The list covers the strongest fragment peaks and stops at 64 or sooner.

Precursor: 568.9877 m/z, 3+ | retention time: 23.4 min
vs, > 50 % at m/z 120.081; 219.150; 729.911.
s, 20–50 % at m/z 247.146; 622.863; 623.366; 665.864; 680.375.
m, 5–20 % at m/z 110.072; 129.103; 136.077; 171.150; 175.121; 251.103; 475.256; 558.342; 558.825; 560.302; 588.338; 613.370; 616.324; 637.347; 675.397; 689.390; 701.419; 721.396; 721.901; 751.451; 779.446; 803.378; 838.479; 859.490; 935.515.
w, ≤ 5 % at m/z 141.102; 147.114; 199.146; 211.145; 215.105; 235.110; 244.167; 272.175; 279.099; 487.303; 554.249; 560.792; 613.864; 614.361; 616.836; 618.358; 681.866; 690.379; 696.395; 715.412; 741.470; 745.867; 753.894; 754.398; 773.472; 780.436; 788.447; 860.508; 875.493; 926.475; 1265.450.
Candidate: FVVDEAFRPEVIRK 99%
Elemental formula: C79H125N21O21 | Calculated monoisotopic mass: 1703.9359 Da | Error: +3.2 ppm | Bonds covered: 7 of 13 | Protein's organism: Acididesulfobacillus acetoxydans | Measured neutral mass: 1703.941 Da | Residues the ladder does not order: A6-R8, P9-R13
Fragment matches: {"y12++": 729.911, "Imm-F": 120.081, "a2": 219.150, "y11++": 680.375, "y10++ M+1": 623.366, "y10++": 622.863, "b2": 247.146, "y13++": 779.446, "y1-H2O": 129.103, "internal VV-CO": 171.150, "y12-NH3++ M+1": 721.901, "y12-NH3++": 721.396, "y9++": 558.342, "y6": 741.470, "y1": 147.114, "y10-H2O++ M+1": 614.361, "y10-H2O++": 613.864, "internal VV": 199.146, "internal VD": 215.105}

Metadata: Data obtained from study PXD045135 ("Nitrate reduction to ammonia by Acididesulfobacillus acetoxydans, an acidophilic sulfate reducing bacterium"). The sample was obtained from Acididesulfobacillus acetoxydans. The sample: strain: DSM 29876; material: cells; medium: anoxic basal medium with glycerol and yeast extract; time: mid-exponential phase; treatment: nitrate as electron acceptor (20 mM nitrate). Cleavage enzyme: trypsin. Fragmentation was carried out by HCD, with Orbitrap Exploris 480 as the instrument.